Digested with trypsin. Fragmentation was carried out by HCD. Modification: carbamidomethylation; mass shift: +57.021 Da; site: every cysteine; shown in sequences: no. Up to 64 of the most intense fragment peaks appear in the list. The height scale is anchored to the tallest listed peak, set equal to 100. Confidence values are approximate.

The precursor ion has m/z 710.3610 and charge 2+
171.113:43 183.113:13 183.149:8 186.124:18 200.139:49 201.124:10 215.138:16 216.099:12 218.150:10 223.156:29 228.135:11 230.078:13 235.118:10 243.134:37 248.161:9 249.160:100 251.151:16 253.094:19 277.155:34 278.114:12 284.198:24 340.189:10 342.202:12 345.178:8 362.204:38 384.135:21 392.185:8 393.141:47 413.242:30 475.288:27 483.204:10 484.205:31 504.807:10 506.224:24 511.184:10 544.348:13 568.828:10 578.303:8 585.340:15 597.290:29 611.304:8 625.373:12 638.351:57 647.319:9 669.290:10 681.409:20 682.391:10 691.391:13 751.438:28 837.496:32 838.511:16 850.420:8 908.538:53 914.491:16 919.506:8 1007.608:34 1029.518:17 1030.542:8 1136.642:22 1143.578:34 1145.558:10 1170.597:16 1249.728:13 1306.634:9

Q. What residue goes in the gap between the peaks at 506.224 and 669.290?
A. The residue mass of tyrosine (Y) is 163.063, which matches the gap of 163.066.

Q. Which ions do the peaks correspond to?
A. 248.161 y2, 362.204 y3, 475.288 y4, 638.351 y5, 751.438 y6, 914.491 y7, 1029.518 y8, 1143.578 y9, 1306.634 y10, 277.155 b2, 506.224 b4, 669.290 b5, 345.178 y3-NH3, 249.160 a2, 392.185 internal DYI, 393.141 internal YND

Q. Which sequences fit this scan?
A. IYNDYIYINTK
Reliability: firm, 99%

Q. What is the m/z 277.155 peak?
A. You are looking at b2 at m/z 277.155, which corresponds to the first 2 residues (IY), charge 1+.

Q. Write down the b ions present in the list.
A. b2, b4 and b5.

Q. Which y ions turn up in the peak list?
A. y2, y3, y4, y5, y6, y7, y8, y9 and y10.

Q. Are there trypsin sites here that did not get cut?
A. There are none.